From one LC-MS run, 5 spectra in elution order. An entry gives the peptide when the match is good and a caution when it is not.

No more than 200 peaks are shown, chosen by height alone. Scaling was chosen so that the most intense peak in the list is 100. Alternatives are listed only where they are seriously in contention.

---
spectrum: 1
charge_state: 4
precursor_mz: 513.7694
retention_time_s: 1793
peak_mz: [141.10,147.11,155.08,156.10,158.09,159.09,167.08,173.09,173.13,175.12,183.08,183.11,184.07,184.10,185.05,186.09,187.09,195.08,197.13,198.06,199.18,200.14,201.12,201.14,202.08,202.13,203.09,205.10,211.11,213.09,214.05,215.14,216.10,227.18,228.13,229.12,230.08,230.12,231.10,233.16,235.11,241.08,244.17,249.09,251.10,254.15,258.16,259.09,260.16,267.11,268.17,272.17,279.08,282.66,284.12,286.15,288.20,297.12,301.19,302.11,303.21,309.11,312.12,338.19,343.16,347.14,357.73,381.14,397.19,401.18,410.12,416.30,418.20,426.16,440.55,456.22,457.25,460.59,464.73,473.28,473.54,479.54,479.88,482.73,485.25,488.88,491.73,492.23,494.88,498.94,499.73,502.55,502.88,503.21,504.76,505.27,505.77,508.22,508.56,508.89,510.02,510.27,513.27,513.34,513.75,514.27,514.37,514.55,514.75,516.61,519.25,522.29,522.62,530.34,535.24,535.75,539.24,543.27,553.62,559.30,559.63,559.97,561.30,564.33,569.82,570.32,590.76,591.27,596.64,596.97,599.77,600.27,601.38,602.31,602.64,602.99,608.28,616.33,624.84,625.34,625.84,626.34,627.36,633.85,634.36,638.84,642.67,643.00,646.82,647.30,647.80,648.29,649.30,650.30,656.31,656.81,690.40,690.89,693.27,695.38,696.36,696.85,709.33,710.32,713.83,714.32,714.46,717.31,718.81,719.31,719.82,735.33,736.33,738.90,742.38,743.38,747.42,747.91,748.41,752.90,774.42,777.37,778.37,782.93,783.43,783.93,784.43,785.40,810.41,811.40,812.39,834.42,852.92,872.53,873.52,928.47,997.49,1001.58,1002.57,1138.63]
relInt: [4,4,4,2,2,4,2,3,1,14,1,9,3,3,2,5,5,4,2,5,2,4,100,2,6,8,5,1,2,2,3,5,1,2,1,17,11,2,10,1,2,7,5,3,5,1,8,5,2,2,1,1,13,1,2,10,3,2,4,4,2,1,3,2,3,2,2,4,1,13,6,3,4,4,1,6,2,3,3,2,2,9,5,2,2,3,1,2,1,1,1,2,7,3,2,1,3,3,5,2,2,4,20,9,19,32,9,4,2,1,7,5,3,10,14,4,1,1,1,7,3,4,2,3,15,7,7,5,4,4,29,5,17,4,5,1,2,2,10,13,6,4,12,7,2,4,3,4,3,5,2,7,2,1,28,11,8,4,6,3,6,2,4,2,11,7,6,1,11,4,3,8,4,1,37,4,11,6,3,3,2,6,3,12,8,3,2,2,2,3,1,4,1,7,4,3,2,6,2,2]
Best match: DLEEANIQHEGTLANLRK via the M+1 peak [99%]
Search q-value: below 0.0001
Fragment annotation:
147.11: y1
200.14: y3-NH3++
201.12: a2
202.13: a2 13C
211.11: b2-H2O
229.12: b2
230.12: b2 13C
301.19: y5++
303.21: y2
357.73: y6++
416.30: y3
460.59: y12+++
522.29: y14+++
522.62: y14+++ 13C
530.34: y4
561.30: y10-NH3++
569.82: y10++
570.32: y10++ 13C
601.38: y5
624.84: y11-H2O++
625.34: y11-NH3++
625.84: y11-NH3++ 13C
633.85: y11++
634.36: y11++ 13C
690.40: y12++
690.89: y12++ 13C
714.46: y6
738.90: y13-NH3++
747.42: y13++
747.91: y13++ 13C
748.41: y13++ 13C2
774.42: y14-NH3++
782.93: y14++
783.43: y14++ 13C
783.93: y14++ 13C2
784.43: y14++ 13C3
872.53: y8
873.52: y8 13C
1001.58: y9
1002.57: y9 13C
1138.63: y10

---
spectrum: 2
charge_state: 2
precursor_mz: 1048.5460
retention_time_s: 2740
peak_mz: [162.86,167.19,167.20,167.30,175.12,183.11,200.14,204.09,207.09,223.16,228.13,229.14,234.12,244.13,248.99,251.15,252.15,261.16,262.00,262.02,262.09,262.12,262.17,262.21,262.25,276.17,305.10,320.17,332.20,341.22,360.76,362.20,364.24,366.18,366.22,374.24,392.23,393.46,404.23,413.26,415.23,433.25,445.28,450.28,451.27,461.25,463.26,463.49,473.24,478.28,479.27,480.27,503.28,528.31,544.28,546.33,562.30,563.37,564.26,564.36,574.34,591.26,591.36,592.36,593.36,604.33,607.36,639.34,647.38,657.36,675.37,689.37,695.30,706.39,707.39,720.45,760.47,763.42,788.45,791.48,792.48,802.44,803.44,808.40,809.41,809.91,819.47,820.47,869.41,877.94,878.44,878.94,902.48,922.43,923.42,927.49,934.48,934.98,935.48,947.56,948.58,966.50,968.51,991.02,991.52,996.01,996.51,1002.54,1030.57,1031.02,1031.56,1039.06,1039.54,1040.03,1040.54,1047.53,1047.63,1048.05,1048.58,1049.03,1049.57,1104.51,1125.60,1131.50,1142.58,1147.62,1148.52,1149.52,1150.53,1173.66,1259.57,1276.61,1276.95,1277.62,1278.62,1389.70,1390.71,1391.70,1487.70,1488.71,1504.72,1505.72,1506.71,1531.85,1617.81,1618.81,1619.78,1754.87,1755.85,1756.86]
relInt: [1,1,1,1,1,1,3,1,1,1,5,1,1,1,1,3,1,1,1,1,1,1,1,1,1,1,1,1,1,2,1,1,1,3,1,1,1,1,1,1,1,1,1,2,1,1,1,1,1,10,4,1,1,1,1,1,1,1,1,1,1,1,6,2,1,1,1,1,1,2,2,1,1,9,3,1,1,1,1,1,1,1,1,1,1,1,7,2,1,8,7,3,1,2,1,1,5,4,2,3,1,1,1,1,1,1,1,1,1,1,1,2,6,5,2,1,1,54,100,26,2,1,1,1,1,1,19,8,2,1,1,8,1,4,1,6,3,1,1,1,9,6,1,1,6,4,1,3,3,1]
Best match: NIIHLDIKPENIMC[+57.0215]QTR via the M+1 peak [99%]
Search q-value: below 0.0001
Fragment annotation:
175.12: y1
200.14: a2
223.16: int IH-CO
228.13: b2
229.14: b2 13C
251.15: int IH
252.15: int IH 13C
276.17: y2
341.22: b3
364.24: int IIH
366.18: int HLD
404.23: y3
450.28: a4
461.25: b4-NH3
478.28: b4
564.26: y4
574.34: b5-NH3
591.36: b5
689.37: b6-NH3
695.30: y5
706.39: b6
707.39: b6 13C
791.48: a7
792.48: a7 13C
802.44: b7-NH3
803.44: b7-NH3 13C
809.41: y13++
809.91: y13++ 13C
819.47: b7
820.47: b7 13C
877.94: y14++
878.44: y14++ 13C
878.94: y14++ 13C2
922.43: y7
923.42: y7 13C
934.48: y15++
934.98: y15++ 13C
935.48: y15++ 13C2
947.56: b8
991.02: y16++
991.52: y16++ 13C
1039.54: precursor-NH3++
1040.03: precursor-NH3++ 13C
1040.54: precursor-NH3++ 13C2
1048.05: precursor++
1148.52: y9
1149.52: y9 13C
1150.53: y9 13C2
1173.66: b10
1276.61: y10
1277.62: y10 13C
1278.62: y10 13C2
1389.70: y11
1390.71: y11 13C
1391.70: y11 13C2
1487.70: y12-NH3
1488.71: y12-NH3 13C
1504.72: y12
1505.72: y12 13C
1506.71: y12 13C2
1617.81: y13
1618.81: y13 13C
1754.87: y14

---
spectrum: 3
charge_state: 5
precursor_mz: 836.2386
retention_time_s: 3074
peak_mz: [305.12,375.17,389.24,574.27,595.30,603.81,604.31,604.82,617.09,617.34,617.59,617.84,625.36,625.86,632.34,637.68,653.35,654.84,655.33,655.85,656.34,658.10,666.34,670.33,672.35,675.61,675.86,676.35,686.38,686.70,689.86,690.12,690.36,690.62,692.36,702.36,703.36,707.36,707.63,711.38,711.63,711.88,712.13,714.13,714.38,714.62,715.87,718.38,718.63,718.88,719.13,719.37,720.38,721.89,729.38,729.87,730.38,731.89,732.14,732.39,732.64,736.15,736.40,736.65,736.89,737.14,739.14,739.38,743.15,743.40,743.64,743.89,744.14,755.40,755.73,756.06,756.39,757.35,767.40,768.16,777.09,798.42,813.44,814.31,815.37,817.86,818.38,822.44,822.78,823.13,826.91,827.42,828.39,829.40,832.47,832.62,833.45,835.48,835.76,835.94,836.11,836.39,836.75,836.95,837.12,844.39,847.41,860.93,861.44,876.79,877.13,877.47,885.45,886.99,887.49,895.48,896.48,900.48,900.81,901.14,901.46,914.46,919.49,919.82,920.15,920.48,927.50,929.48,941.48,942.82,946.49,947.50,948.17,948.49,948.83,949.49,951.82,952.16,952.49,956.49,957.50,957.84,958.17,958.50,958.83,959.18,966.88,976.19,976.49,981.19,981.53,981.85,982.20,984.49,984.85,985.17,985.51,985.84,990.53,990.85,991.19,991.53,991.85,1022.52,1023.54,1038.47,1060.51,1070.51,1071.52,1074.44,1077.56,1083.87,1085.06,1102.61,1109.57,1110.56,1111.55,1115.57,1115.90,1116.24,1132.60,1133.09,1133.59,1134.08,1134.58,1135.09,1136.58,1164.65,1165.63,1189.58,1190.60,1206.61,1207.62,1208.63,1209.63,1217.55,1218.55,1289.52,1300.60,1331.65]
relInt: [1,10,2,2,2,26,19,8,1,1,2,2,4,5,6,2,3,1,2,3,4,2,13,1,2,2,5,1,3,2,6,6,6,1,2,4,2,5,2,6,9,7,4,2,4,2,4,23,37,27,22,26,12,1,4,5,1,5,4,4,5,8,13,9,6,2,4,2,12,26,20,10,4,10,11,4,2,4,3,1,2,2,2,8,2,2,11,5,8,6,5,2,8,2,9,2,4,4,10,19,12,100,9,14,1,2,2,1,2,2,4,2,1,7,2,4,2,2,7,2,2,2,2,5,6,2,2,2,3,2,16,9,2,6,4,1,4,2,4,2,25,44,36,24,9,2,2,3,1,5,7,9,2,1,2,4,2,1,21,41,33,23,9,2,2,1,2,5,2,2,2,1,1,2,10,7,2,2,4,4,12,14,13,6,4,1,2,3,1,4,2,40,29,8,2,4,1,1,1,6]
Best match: SPNFQKPKPPKPGQVAAHFTLGHYAGNVPYNISGWLEK via the M+2 peak [80%] or SPNFQKPKPPKPGQVAAHFTLGHYAGN[+0.9840]VPYNISGWLEK via the M+1 peak [10%]
Fragment annotation, taking the likeliest candidate:
375.17: int PYN
389.24: y3
574.27: b5
595.30: y10-NH3++
603.81: y10++
604.31: y10++ 13C
604.82: y10++ 13C2
625.36: b11++
625.86: b11++ 13C
632.34: y5
653.35: y11++
686.38: b19+++
702.36: b6
703.36: b6 13C
719.37: y6
720.38: y6 13C
729.87: y13-H2O++
822.44: b23+++
822.78: b23+++ 13C
832.47: y7
847.41: y15-NH3++
876.79: b24+++
886.99: b17++
887.49: b17++ 13C
900.48: b25+++
900.81: b25+++ 13C
901.14: b25+++ 13C2
919.49: b26+++
919.82: b26+++ 13C
920.15: b26+++ 13C2
920.48: b26+++ 13C3
927.50: b8
929.48: y8-NH3
946.49: y8
947.50: y8 13C
957.50: b27+++
957.84: b27+++ 13C
958.17: b27+++ 13C2
958.50: b27+++ 13C3
990.53: b28+++
1109.57: y9
1164.65: b22++
1189.58: y10-NH3
1206.61: y10
1207.62: y10 13C
1208.63: y10 13C2
1209.63: y10 13C3

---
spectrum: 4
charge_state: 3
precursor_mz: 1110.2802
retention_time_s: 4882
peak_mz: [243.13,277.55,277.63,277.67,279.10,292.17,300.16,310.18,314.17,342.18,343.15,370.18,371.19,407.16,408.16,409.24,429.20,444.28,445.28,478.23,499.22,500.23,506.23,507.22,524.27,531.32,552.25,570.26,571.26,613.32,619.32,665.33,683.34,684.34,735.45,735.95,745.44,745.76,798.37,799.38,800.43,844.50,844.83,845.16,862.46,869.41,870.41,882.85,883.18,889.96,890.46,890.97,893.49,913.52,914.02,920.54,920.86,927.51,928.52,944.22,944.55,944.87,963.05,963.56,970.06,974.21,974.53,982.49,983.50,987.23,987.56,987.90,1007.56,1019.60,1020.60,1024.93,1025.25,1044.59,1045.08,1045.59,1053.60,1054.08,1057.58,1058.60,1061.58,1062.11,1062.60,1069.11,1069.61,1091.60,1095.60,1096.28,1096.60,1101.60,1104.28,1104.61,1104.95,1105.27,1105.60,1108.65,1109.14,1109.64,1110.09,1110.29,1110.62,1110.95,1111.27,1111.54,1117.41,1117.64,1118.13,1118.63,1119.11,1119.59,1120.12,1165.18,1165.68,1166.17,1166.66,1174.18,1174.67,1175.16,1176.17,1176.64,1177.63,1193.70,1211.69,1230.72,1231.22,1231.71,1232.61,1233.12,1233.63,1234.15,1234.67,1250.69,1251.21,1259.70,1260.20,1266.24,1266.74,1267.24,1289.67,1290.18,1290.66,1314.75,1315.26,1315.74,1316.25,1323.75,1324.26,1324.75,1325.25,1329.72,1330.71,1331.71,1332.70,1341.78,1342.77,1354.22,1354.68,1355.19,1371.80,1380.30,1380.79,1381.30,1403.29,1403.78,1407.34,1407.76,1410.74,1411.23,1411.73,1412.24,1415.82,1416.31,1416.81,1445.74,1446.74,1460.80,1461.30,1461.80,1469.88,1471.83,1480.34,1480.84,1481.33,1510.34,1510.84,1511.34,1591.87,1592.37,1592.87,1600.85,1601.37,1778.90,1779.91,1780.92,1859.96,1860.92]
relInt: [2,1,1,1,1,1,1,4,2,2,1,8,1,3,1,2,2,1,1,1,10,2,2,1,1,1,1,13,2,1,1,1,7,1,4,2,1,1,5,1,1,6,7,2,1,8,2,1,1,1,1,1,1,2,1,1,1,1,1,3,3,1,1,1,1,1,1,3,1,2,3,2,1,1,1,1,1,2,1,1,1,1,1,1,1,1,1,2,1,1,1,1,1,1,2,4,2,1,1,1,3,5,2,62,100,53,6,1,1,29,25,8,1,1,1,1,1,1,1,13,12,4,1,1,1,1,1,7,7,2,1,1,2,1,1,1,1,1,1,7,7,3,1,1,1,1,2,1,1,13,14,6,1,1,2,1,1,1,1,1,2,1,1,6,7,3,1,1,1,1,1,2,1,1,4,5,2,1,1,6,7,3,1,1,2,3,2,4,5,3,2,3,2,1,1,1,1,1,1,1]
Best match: C[+39.9949]LIEALDAILPPSRPTEKPLRLPLQDVYK [70%]
Fragment annotation:
243.13: int IE
292.17: y2-H2O
300.16: int ALD
310.18: y2
314.17: int IEA
342.18: a3
370.18: b3
409.24: y3
429.20: int EALD
499.22: b4
500.23: b4 13C
506.23: int QDVY
507.22: int QDVY 13C
524.27: y4
552.25: b5-H2O
570.26: b5
571.26: b5 13C
665.33: b6-H2O
683.34: b6
684.34: b6 13C
735.45: y12++
735.95: y12++ 13C
798.37: b7
799.38: b7 13C
862.46: y7
869.41: b8
870.41: b8 13C
982.49: b9
983.50: b9 13C
987.23: y26+++
987.56: y26+++ 13C
987.90: y26+++ 13C2
1024.93: y27+++
1025.25: y27+++ 13C
1069.11: y18++
1069.61: y18++ 13C
1104.28: precursor-H2O+++
1104.61: precursor-H2O+++ 13C
1104.95: precursor-H2O+++ 13C2
1105.27: precursor-H2O+++ 13C3
1110.29: precursor+++
1110.62: precursor+++ 13C
1110.95: precursor+++ 13C2
1117.64: y19++
1118.13: y19++ 13C
1165.18: y20-H2O++
1165.68: y20-H2O++ 13C
1174.18: y20++
1230.72: y21++
1231.22: y21++ 13C
1266.24: y22++
1266.74: y22++ 13C
1267.24: y22++ 13C2
1314.75: y23-H2O++
1315.26: y23-H2O++ 13C
1323.75: y23++
1324.26: y23++ 13C
1324.75: y23++ 13C2
1325.25: y23++ 13C3
1380.30: y24++
1380.79: y24++ 13C
1381.30: y24++ 13C2
1403.29: b25++
1403.78: b25++ 13C
1415.82: y25++
1416.31: y25++ 13C
1416.81: y25++ 13C2
1460.80: b26++
1461.30: b26++ 13C
1461.80: b26++ 13C2
1469.88: y12
1471.83: y26-NH3++
1480.34: y26++
1480.84: y26++ 13C
1481.33: y26++ 13C2
1510.34: b27++
1510.84: b27++ 13C
1511.34: b27++ 13C2
1591.87: b28++
1592.37: b28++ 13C
1592.87: b28++ 13C2
1859.96: b17

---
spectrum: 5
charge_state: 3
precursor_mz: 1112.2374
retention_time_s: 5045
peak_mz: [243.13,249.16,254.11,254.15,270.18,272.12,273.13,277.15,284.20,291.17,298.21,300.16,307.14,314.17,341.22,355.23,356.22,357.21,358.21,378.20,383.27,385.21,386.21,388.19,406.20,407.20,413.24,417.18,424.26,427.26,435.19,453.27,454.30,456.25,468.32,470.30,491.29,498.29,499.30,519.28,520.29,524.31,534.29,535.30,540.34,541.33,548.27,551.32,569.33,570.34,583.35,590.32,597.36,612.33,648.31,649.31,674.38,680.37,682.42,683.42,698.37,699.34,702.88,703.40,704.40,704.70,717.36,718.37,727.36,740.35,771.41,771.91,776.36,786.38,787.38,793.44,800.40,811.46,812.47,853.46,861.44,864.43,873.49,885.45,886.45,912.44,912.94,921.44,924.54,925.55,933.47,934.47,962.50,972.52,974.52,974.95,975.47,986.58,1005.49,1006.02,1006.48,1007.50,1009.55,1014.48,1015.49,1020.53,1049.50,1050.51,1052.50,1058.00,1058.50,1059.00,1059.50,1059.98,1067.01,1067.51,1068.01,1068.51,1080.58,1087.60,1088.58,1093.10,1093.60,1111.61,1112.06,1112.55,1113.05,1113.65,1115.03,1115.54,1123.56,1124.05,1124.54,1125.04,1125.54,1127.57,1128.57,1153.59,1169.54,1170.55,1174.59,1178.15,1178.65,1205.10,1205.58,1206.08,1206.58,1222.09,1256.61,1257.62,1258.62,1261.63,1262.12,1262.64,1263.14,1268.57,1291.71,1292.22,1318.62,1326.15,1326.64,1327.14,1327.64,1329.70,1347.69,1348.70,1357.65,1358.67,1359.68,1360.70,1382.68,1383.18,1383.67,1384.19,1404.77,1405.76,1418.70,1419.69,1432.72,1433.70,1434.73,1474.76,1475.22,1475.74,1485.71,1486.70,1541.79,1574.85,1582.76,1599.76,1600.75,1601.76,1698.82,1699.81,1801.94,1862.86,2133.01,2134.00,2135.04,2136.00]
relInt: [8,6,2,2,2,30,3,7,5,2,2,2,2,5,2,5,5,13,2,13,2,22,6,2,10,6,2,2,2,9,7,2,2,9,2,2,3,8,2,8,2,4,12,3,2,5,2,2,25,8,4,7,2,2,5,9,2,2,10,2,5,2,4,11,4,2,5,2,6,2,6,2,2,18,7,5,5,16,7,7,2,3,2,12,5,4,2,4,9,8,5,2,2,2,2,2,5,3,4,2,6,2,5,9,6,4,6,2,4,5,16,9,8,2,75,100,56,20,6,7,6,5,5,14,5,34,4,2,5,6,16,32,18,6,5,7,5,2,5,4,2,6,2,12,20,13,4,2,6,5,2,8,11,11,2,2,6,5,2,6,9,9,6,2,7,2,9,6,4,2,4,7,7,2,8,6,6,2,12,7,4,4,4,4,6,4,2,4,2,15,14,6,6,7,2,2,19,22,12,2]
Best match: DVGILALELYIPSSYVNQTELEVHDGVSSGK via the M+2 peak [99%]
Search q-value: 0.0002
Fragment annotation:
243.13: int LE
249.16: int LY-CO
254.11: b3-H2O
270.18: int VGI
272.12: b3
273.13: b3 13C
277.15: int LY
284.20: int GIL
291.17: y3
298.21: int ILA
314.17: int ALE
355.23: int GILA
356.22: int LEL
357.21: a4
378.20: y4
383.27: int VGIL
385.21: b4
386.21: b4 13C
388.19: int ELY-H2O
406.20: int ELY
427.26: int LALE
435.19: int PSSY
498.29: b5
499.30: b5 13C
519.28: int LELY
520.29: int LELY 13C
534.29: y6
541.33: a6
551.32: b6-H2O
569.33: b6
570.34: b6 13C
649.31: y7
682.42: b7
683.42: b7 13C
786.38: y8
787.38: y8 13C
793.44: b8-H2O
800.40: y15++
811.46: b8
812.47: b8 13C
885.45: y9
886.45: y9 13C
924.54: b9
925.55: b9 13C
974.95: y18++
1014.48: y10
1015.49: y10 13C
1058.00: y20-H2O++
1058.50: y20-NH3++
1059.00: y20-NH3++ 13C
1059.50: y20-NH3++ 13C2
1067.01: y20++
1067.51: y20++ 13C
1068.01: y20++ 13C2
1068.51: y20++ 13C3
1087.60: b10
1115.03: y21-NH3++
1115.54: y21-NH3++ 13C
1123.56: y21++
1124.05: y21++ 13C
1124.54: y21++ 13C2
1125.04: y21++ 13C3
1127.57: y11
1128.57: y11 13C
1205.10: y22++
1256.61: y12
1257.62: y12 13C
1258.62: y12 13C2
1261.63: y23++
1262.12: y23++ 13C
1262.64: y23++ 13C2
1263.14: y23++ 13C3
1326.15: y24++
1357.65: y13
1382.68: y25++
1383.18: y25++ 13C
1474.76: y27++
1485.71: y14
1582.76: y15-NH3
1599.76: y15
1600.75: y15 13C
1601.76: y15 13C2
1698.82: y16
1699.81: y16 13C
2133.01: y20
2134.00: y20 13C

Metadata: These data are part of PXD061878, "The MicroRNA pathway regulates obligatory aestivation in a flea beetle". Species of origin: Psylliodes chrysocephalus. The sample: material: whole body, adult females (pool of 4). Proteins were proteolysed with trypsin. Fragment spectra were generated by HCD and measured on Q Exactive.